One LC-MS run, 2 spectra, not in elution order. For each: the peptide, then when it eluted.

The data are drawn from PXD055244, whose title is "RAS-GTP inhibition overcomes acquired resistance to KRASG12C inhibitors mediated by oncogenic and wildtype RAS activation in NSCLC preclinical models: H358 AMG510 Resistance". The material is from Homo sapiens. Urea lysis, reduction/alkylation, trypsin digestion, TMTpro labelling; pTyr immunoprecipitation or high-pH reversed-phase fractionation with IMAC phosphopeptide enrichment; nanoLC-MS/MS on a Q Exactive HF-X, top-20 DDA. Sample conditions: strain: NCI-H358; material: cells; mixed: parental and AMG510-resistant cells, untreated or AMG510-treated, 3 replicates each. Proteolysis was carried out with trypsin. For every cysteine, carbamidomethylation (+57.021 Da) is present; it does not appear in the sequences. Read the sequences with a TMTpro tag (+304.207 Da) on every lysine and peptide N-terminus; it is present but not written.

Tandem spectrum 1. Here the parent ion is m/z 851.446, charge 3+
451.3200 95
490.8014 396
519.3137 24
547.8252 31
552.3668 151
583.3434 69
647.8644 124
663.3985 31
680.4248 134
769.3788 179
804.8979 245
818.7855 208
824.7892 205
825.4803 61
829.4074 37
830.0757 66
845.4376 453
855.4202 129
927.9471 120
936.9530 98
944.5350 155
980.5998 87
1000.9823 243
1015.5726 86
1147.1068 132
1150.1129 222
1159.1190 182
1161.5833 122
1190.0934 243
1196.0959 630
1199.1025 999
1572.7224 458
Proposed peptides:
1. GKADGGAEY(+79.97)ATYQTK (prob. 99%)
Ions assigned: y1 451.3200, y2 552.3668, y3 680.4248, y5 944.5350, y6 1015.5726, y11 1572.7224, b4 980.5998, b4++ 490.8014, b5++ 519.3137, b6++ 547.8252, b7++ 583.3434, b8++ 647.8644, b9++ 769.3788, b10++ 804.8979, b11++ 855.4202, b12++ 936.9530, b13++ 1000.9823, y3-NH3 663.3985, y4-H2O 825.4803, b12-H2O++ 927.9471, p-H3PO4+++ 818.7855, p-H2O+++ 845.4376
RT (min): 47.7

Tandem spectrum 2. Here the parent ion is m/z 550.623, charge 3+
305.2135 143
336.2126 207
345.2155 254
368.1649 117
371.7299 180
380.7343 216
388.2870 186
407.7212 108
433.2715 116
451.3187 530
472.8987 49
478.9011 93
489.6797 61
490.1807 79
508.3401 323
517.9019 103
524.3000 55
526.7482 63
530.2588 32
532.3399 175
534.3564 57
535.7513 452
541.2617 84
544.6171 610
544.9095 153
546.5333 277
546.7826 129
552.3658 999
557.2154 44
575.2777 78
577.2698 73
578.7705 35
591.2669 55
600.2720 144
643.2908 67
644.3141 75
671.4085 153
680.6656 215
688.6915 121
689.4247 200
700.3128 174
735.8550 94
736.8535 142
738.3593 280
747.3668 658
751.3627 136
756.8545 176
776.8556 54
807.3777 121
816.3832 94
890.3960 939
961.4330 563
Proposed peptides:
1. QVY(+79.97)DAHTK (prob. 99%)
Ions assigned: y1 451.3187, y2 552.3658, y3 689.4247, y3++ 345.2155, y4++ 380.7343, b1 433.2715, b2 532.3399, b4 890.3960, b5 961.4330, b7++ 600.2720, y2-H2O 534.3564, y3-H2O 671.4085, y3-H2O++ 336.2126, y4-H2O++ 371.7299, b7-H2O++ 591.2669, a3 747.3668, p-H2O+++ 544.6171, whole tag 305.2135
RT (min): 38.3